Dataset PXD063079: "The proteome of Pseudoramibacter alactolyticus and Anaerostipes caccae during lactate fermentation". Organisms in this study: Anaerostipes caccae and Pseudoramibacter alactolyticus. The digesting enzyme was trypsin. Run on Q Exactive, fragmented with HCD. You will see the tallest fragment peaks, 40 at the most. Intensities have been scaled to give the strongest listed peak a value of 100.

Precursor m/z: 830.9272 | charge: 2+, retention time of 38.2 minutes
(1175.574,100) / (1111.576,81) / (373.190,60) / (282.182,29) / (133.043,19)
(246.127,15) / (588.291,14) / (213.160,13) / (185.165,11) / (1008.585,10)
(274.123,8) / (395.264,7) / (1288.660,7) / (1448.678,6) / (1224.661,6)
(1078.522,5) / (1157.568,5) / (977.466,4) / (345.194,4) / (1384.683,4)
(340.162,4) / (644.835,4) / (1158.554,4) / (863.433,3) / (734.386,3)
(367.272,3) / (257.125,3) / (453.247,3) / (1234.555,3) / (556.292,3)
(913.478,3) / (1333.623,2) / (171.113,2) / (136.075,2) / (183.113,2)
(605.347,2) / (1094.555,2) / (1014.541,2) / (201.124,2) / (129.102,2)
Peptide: VLC[+57.0215]IPTNEEVM[+15.9949]IAR - very high
Mods: carbamidomethylation on C3 and oxidation on M11; Elemental formula: C70H121N19O23S2; Theoretical neutral mass: 1659.8324 Da; Share of listed intensity explained: 83%; Bond coverage: 8 of 13; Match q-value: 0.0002; Source protein: Acetate kinase (ackA, B0M9X0); Organism: Anaerostipes caccae; Neutral mass: 1659.840 Da
What each peak is: 1175.57: y10, 1111.58: y10-CH4SO, 373.19: b3, 133.04: Imm-C(cam), 246.13: int. LC[+57.0215]-CO, 588.29: y10 2+, 213.16: b2, 185.17: a2, 274.12: int. LC[+57.0215], 1288.66: y11, 1448.68: y12, 1224.66: y11-CH4SO, 1078.52: y9, 1157.57: y10-H2O, 977.47: y8, 345.19: a3, 1384.68: y12-CH4SO, 644.84: y11 2+, 1158.55: y10-NH3, 863.43: y7, 734.39: y6, 556.29: y10-CH4SO 2+, 913.48: y8-CH4SO, 605.35: y5